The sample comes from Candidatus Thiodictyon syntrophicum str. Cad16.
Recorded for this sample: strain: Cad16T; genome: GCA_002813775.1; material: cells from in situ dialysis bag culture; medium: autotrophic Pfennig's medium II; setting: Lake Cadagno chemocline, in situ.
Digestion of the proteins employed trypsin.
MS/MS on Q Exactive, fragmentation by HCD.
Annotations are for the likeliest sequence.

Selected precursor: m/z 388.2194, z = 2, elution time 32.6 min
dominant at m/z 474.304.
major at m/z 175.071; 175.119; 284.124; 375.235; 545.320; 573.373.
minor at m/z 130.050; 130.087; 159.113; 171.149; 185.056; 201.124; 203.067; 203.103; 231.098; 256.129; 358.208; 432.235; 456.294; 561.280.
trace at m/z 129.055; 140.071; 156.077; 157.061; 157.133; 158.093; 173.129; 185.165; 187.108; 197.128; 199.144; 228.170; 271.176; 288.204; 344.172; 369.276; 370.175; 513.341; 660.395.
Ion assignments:
- y1, 175.119
- y2, 288.204
- y3, 375.235
- y4, 474.304
- y5, 573.373
- b2, 203.067
- y1-NH3, 158.093
- y2-NH3, 271.176
- y3-NH3, 358.208
- y4-H2O, 456.294
- b2-H2O, 185.056
- b3-H2O, 284.124
- a2, 175.071
- SV-CO internal, 159.113
- VV-CO internal, 171.149
- SL-CO internal, 173.129
- SV internal, 187.108
- VV internal, 199.144
- SL internal, 201.124
Leading candidate: DSVVSLR
Probability correct: 99%
Elemental formula: C32H58N10O12
Calculated monoisotopic mass: 774.4236 Da
Cleavages seen: 5 of 6
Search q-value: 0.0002
Protein's organism: Candidatus Thiodictyon
Neutral mass: 774.424 Da